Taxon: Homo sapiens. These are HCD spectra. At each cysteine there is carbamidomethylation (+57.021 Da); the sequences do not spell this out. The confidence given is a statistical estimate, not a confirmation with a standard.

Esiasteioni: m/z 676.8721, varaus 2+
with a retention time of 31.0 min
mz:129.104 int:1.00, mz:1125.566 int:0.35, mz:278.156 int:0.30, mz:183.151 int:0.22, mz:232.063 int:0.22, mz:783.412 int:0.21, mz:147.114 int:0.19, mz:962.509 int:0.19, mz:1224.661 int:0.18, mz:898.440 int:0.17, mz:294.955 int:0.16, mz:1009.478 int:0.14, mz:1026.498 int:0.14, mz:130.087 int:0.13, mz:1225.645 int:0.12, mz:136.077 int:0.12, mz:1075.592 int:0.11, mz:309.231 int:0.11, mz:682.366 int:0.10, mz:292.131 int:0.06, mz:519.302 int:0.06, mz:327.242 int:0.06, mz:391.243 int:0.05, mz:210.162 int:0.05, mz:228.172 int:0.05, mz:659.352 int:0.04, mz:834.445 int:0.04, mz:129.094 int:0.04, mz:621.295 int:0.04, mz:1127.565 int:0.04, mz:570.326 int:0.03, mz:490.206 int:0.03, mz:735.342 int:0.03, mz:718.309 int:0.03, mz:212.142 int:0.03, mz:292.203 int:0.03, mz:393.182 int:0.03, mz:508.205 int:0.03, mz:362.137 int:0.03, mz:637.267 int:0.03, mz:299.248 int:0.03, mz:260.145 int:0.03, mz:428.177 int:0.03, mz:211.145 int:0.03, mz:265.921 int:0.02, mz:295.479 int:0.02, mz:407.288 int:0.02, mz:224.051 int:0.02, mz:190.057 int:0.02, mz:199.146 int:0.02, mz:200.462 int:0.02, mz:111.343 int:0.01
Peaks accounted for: 129.104 y1-H2O, 130.087 y1-NH3, 136.077 immonium Y, 147.114 y1, 199.146 internal VV, 210.162 b2-H2O, 211.145 b2-NH3, 228.172 b2, 260.145 y2-H2O, 278.156 y2, 292.131 internal YQ, 299.248 a3, 309.231 b3-H2O, 327.242 b3, 391.243 y3, 393.182 internal TYQ, 508.205 internal QDTY, 519.302 y4, 570.326 b5, 682.366 y5, 783.412 y6, 834.445 b7, 898.440 y7, 962.509 b8, 1009.478 y8-NH3, 1026.498 y8, 1075.592 b9, 1125.566 y9, 1224.661 y10
Peptide call: KVVQDTYQIMK, probability 0.99
Modified residues: none | Calculated monoisotopic mass: 1351.7170 Da | Error: +9.4 ppm | Bond coverage: 10 of 10 | Order not fixed by the main ion series: none